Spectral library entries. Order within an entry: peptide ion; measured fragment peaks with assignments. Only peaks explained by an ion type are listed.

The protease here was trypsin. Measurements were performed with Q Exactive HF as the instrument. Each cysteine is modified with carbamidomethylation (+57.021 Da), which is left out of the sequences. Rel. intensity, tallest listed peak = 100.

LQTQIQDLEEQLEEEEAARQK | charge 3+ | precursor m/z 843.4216
129.102 24 y_1-H2O
214.155 21 a_2
225.123 32 b_2-NH3
242.150 100 b_2
325.186 9 b_3-H2O
343.197 29 b_3
453.244 18 b_4-H2O
454.236 11 b_4-NH3
471.257 16 b_4
566.329 15 b_5-H2O
567.312 9 b_5-NH3
573.344 26 y_5
702.393 13 y_6
831.429 26 y_7
908.935 21 y_15²⁺
909.436 38 y_15²⁺+i
960.486 38 y_8
963.956 17 y_16-H2O²⁺
964.455 45 y_16-NH3²⁺
972.956 42 y_16²⁺
1029.516 37 y_17²⁺
1071.512 12 y_9-H2O
1085.026 23 y_18-NH3²⁺
1089.517 46 y_9
1093.542 16 y_18²⁺
1144.072 55 y_19²⁺
1185.597 13 y_10-NH3
1199.577 12 y_20-NH3²⁺
1202.609 33 y_10
1330.657 15 y_11
1459.696 31 y_12
1588.732 15 y_13
1701.847 15 y_14
Assignment confidence: 0.99

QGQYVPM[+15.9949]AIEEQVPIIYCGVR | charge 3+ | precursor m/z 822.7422
136.075 20 imm Y
158.093 6 a_2
175.119 39 y_1
297.119 10 b_3-NH3
314.145 6 b_3
316.132 8 int(PM[+15.9949]A)
429.216 10 int(PM[+15.9949]AI)
460.182 10 b_4-NH3
477.205 7 b_4
489.264 8 y_8²⁺
491.231 6 y_4
559.259 8 b_5-NH3
576.272 12 b_5
654.299 8 y_5
767.373 21 y_6
891.413 9 b_8
977.526 100 y_8
1076.590 13 y_9
1462.734 8 y_12
1463.730 11 y_12+i
Assignment confidence: 0.99

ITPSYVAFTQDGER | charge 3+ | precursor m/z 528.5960
120.081 100 imm F
136.075 36 imm Y
157.097 9 int(PS-CO)
158.092 5 y_1-NH3
167.082 5 int(PS-H2O)
175.119 21 y_1
185.092 11 int(PS)
187.144 34 a_2
215.139 24 b_2
230.113 5 int(TQ)
320.162 4 int(AFT)
330.143 10 int(PSY-H2O)
348.156 15 int(PSY)
361.183 32 y_3
419.233 6 int(VAFT)
447.224 9 int(PSYV)
476.212 21 y_4
518.259 8 int(PSYVA)
604.268 18 y_5
705.318 26 y_6
835.354 6 y_7-NH3
852.384 13 y_7
923.424 16 y_8
Assignment confidence: 0.99

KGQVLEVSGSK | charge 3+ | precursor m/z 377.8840
129.102 89 y_1-H2O
130.086 30 y_1-NH3
147.112 56 y_1
158.093 8 int(GQ-CO)
186.088 8 int(GQ)
216.134 15 y_2-H2O
234.146 44 y_2
243.134 7 int(LE)
285.157 18 int(GQV)
291.168 45 y_3
295.141 8 y_6-NH3²⁺
297.158 19 b_3-NH3
314.184 21 b_3
360.186 13 y_4-H2O
385.257 38 a_4
396.225 21 b_4-NH3
413.252 100 b_4
477.266 34 y_5
498.340 11 a_5
509.312 11 b_5-NH3
526.334 25 b_5
588.301 27 y_6-H2O
606.308 42 y_6
655.377 18 b_6
Assignment confidence: 0.99